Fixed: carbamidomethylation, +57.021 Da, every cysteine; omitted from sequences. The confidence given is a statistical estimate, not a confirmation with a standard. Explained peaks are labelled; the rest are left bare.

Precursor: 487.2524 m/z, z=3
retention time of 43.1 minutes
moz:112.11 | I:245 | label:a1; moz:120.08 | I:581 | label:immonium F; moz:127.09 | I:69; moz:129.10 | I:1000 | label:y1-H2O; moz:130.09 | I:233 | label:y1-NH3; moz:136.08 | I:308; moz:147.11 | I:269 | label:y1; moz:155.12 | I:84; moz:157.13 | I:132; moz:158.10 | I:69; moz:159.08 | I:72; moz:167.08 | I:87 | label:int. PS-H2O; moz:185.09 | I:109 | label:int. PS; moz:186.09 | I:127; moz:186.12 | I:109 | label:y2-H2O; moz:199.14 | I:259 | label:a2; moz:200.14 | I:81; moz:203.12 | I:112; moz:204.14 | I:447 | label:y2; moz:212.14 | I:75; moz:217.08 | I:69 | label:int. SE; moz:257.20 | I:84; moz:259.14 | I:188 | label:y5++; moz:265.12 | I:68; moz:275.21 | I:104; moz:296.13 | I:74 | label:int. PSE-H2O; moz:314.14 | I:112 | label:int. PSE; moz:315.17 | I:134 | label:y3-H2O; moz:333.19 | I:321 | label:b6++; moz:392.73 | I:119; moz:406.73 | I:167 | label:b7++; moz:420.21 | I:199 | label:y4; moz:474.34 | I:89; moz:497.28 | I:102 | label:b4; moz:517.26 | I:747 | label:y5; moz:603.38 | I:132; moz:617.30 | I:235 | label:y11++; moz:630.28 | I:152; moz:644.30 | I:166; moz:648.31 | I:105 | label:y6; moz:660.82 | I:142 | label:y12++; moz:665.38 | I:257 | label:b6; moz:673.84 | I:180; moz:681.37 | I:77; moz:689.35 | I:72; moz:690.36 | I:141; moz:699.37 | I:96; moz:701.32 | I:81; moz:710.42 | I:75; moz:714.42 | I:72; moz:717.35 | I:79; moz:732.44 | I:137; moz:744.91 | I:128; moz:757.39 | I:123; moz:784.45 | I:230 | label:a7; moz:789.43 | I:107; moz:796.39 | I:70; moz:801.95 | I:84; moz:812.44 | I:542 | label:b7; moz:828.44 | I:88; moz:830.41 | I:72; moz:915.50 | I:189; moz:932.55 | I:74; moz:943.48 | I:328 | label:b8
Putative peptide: (+26.02)-LSNRPAFMPSEGK (0.70); (+26.02)-ISNRPAFMPSEGK (0.15)
The I/L forms fit the peaks equally well.
Precursor neutral mass: 1458.735 Da

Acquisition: Organisms in this study: Anolis carolinensis and Pogona vitticeps. Experimental condition: material: back skin. Enzymatic digestion was performed using trypsin. Fragment spectra were generated by HCD and measured on Orbitrap Exploris 480.